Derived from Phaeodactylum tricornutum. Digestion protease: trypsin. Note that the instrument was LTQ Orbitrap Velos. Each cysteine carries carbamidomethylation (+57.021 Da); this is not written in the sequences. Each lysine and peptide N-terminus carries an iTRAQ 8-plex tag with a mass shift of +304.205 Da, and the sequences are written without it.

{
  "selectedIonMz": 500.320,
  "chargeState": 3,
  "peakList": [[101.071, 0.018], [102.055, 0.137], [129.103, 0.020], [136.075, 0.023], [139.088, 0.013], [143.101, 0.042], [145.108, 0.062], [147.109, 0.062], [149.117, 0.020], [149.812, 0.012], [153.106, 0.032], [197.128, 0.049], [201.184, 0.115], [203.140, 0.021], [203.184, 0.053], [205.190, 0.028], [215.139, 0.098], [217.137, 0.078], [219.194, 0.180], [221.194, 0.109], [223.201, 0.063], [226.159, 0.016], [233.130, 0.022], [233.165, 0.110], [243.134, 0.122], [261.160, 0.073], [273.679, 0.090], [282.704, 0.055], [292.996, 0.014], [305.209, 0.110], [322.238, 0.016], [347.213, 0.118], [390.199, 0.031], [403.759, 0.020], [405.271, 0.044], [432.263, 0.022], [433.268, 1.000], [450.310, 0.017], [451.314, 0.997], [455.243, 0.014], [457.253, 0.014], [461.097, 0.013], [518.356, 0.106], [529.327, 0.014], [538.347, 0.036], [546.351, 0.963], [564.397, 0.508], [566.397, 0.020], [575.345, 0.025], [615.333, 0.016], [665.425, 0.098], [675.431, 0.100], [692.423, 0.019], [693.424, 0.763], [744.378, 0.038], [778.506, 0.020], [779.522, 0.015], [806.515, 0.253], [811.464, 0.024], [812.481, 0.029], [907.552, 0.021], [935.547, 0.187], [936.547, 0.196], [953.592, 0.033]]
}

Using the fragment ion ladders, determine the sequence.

Precursor m/z = 500.320, charge = 3+, neutral mass = 1497.938 Da.

y series | from C-terminus | start H2O + H+ (19.018):
y1 451.314: +432.296 = K(+304.21)
y2 564.397: +113.083 = L/I
y(n) 953.592: +389.195 = an unresolved gap
From the last y ion up to MH+: 545.35 = a gap consistent with L/I + Q, after taking off the terminal +304.21

b series (read from the N-terminus; start 1.007, a proton):
b1 433.268: +432.261 = Q with the terminal +304.21
b2 546.351: +113.083 = L/I
b3 693.424: +147.073 = F
b4 806.515: +113.091 = L/I
b5 935.547: +129.032 = E
Last b ion to whole peptide (MH+, less water): 545.39 = a gap consistent with K(+304.21) + L/I

The matched sequence, QIFLEIK, has a theoretical mass of 1497.938 Da. Caveat: nothing in these steps tells L from I.

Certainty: 98%
Assigned peaks:
- 101.071: imm(Q)
- 102.055: imm(E)
- 215.139: int(LE-CO)
- 226.159: y1^2
- 233.165: int(IF-CO)
- 243.134: int(LE)
- 261.160: int(IF)
- 282.704: y2^2
- 305.209: tag ion
- 390.199: int(FLE)
- 403.759: y4^2
- 405.271: a1
- 433.268: b1
- 451.314: y1
- 518.356: a2
- 529.327: b2-NH3
- 546.351: b2
- 564.397: y2
- 665.425: a3
- 675.431: y3-H2O
- 693.424: b3
- 778.506: a4
- 806.515: b4
- 907.552: a5
- 935.547: b5
- 936.547: b5 isotope
- 953.592: y5